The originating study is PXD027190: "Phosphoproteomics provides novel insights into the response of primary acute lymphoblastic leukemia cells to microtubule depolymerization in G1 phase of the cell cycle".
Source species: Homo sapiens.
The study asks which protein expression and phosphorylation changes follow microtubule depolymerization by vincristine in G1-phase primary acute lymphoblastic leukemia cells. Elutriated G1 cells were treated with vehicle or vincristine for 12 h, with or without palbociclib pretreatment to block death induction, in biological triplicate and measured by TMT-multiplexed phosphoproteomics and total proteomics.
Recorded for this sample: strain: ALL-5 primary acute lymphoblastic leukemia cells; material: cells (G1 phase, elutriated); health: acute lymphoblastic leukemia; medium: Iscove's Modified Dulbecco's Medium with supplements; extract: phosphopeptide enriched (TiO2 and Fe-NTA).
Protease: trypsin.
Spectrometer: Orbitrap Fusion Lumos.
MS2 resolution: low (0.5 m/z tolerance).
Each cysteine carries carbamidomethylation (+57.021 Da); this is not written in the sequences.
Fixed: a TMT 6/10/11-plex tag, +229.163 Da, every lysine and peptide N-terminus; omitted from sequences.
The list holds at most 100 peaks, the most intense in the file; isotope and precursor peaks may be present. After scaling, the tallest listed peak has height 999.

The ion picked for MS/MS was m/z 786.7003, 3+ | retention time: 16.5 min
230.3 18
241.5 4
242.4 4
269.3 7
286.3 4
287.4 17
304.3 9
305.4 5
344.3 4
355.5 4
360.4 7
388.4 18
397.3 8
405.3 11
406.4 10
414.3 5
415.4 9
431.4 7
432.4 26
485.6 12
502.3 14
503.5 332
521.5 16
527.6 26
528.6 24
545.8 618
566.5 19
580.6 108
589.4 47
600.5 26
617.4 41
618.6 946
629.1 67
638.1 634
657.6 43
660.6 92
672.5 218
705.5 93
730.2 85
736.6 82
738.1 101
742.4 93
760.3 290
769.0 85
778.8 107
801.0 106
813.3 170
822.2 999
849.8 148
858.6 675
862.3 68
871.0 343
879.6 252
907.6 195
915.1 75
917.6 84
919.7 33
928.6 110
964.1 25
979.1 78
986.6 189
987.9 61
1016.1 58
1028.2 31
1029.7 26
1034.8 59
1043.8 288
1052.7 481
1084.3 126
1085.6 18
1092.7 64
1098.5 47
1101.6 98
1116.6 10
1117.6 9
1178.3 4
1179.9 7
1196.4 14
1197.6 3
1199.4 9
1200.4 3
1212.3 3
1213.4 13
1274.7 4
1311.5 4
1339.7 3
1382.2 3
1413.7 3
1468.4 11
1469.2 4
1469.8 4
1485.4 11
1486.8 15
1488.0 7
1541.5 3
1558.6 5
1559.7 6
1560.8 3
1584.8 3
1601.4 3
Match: GTDDSPKDS(ph)QEDLQER - 99%
Chemical formula: C87[13C]8H155N24[15N]2O41P
Theoretical neutral mass: 2357.0790 Da
Explained intensity: 74%
Residues whose order the peaks leave open: G1-D3, P6-K7, Q10-E11, Q14-E15
Peak identities: 432.4 y3, 503.5 b3, 527.6 y4-18, 545.8 y4, 580.6 b7^2, 618.6 b4, 629.1 b8-18^2, 638.1 b8^2, 660.6 y5, 672.5 b9-98^2, 705.5 b5, 730.2 y10-98^2, 736.6 b10-98^2, 778.8 y11-98^2, 801.0 b11-98^2, 822.2 y12-98^2, 858.6 b12-98^2, 862.3 y12-18^2, 871.0 y12^2, 879.6 y13-98^2, 907.6 b12^2, 915.1 b13-98^2, 917.6 y7, 919.7 y13-18^2, 928.6 y13^2, 964.1 b13^2, 979.1 b14-98^2, 987.9 y15-98^2, 1043.8 b15-98^2, 1092.7 b15^2, 1101.6 y9-98